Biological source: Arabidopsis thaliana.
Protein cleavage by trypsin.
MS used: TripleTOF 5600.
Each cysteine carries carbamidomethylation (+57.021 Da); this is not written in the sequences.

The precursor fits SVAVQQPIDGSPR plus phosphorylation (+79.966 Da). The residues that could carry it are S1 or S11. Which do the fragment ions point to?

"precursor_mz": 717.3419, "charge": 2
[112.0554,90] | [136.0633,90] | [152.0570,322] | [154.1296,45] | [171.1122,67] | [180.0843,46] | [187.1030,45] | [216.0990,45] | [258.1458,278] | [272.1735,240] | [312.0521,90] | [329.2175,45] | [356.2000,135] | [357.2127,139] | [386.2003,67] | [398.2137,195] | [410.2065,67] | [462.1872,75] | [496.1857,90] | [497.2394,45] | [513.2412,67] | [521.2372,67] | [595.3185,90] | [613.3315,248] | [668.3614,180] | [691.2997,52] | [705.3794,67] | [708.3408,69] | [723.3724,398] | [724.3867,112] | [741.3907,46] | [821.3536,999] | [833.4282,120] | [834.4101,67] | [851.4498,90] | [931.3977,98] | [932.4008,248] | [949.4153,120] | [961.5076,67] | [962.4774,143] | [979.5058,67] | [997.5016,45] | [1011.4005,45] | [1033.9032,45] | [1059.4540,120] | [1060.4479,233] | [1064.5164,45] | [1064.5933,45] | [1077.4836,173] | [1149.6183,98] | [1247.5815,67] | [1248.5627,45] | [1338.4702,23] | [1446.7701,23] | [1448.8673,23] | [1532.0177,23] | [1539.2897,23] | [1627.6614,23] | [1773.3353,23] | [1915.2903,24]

The modification sits at S11, so the peptide is SVAVQQPIDGS[+79.9663]PR. Checked against b(3) at 258.1458, b(6) at 613.3315 and y(7) at 821.3536: S11 fits, no fit for S1.

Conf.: 0.99
Peak labels: y(2) (272.1735), y(4) (496.1857), y(7) (821.3536), y(8) (949.4153), y(9) (1077.4836), y(11) (1247.5815), b(3) (258.1458), b(4) (357.2127), b(6) (613.3315), y(4)-H3PO4 (398.2137), y(5)-H3PO4 (513.2412), y(7)-H3PO4 (723.3724), y(8)-H3PO4 (851.4498), y(8)-H2O (931.3977), y(8)-NH3 (932.4008), y(9)-H3PO4 (979.5058), y(9)-H2O (1059.4540), y(9)-NH3 (1060.4479), y(11)-H3PO4 (1149.6183), b(6)-H2O (595.3185), a(4) (329.2175), precursor-H3PO4++ (668.3614), precursor-H2O++ (708.3408), VA internal (171.1122)